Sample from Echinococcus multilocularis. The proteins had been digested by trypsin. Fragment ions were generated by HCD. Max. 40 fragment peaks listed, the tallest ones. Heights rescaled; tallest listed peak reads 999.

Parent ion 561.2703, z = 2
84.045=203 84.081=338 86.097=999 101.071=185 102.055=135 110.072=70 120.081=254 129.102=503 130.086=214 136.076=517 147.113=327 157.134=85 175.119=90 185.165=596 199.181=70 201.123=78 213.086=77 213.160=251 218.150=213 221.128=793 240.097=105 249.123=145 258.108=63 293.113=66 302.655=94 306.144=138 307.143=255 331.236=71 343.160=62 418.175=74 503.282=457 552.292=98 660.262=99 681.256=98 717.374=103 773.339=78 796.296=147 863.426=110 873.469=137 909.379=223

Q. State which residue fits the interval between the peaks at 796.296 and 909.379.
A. The gap amounts to 113.083; the matching residue is leucine or isoleucine (L/I) at residue mass 113.084.

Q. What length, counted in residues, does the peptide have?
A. Residues: 9.

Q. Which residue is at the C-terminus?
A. That is lysine (K).

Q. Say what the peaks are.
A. 147.11 (y1) | 307.14 (y2) | 796.30 (y6) | 909.38 (y7) | 213.16 (b2) | 129.10 (y1-H2O) | 130.09 (y1-NH3) | 418.18 (y3-H2O) | 185.17 (a2) | 343.16 (internal LDN) | 84.05 (imm E-H2O) | 84.08 (imm K-NH3) | 86.10 (imm L/I) | 102.06 (imm E)

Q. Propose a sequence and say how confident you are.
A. VLLDNMEC[+57.0215]K - secure
Probable second peptide in the scan: TFGVVDPSTAK (2+, m/z 561.30): 218.15 (y2) | 249.12 (b2) | 306.14 (b3) | 503.28 (y5) | 717.37 (y7) | 873.47 (y9)